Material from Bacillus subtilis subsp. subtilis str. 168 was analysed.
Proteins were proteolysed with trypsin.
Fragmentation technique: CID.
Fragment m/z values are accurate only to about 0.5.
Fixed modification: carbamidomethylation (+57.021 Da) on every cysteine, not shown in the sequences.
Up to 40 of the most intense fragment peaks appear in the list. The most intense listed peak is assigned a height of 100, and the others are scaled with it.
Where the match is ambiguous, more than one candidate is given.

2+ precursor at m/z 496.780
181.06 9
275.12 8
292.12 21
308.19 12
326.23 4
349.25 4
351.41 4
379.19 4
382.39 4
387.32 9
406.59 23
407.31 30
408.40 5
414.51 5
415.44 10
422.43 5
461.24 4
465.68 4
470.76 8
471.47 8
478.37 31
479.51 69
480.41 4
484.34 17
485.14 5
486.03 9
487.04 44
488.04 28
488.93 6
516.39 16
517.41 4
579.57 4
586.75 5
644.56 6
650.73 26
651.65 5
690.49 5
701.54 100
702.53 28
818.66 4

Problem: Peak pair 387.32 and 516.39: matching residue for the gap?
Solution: A difference of 129.07 is observed; it matches glutamate (E), residue mass 129.04.

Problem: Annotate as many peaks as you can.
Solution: 387.32 y3 | 516.39 y4 | 644.56 y5 | 701.54 y6 | 351.41 y6(2+) | 415.44 y7(2+) | 292.12 b2 | 349.25 b3 | 275.12 b2-17 | 517.41 y4+i | 702.53 y6+i

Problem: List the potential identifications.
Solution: YQGKEVLR
Confidence in the match: 99%